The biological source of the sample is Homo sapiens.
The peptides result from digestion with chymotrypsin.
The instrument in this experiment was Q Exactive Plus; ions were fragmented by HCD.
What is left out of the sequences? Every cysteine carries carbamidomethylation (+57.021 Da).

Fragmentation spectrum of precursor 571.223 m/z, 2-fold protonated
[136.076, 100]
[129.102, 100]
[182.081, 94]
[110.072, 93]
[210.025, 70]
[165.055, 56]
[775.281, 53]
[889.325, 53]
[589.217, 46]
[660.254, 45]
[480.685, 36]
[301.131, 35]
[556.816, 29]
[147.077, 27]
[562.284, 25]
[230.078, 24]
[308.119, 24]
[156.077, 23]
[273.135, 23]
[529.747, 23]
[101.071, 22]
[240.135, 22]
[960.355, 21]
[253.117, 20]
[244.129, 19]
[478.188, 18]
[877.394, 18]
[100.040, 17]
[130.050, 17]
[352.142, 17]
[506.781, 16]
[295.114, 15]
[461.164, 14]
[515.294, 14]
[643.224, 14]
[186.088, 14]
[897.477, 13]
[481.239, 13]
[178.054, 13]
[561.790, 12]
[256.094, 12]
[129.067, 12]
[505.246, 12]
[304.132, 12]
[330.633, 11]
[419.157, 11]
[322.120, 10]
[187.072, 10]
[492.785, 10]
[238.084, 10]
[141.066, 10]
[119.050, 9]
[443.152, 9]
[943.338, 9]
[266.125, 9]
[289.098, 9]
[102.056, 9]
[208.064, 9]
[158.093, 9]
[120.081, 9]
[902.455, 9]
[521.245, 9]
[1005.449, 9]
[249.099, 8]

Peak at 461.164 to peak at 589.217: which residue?
The observed gap, 128.053, agrees with the residue mass of glutamine (Q), 128.059.

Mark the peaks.
182.08 y_1 +Y | 253.12 y_2 +A | 301.13 b_2 +HY | 461.16 b_3 +C | 589.22 b_4 +Q | 295.11 b_4^2 | 660.25 b_5 +A | 330.63 b_5^2 | 775.28 b_6 +D | 889.33 b_7 +N | 960.36 b_8 +A | 480.69 b_8^2 | 443.15 b_3-H2O | 643.22 b_5-NH3 | 322.12 b_5-NH3^2 | 943.34 b_8-NH3 | 273.14 a_2 | 158.09 internal NA-CO | 186.09 internal NA | 187.07 internal AD | 230.08 internal DN | 289.10 internal CQ | 101.07 Imm-Q | 110.07 Imm-H | 136.08 Imm-Y

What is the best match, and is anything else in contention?
HYCQADNAY
Reliability: 0.99

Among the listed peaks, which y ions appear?
y1 and y2.

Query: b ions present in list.
b2, b3, b4, b5, b6, b7 and b8.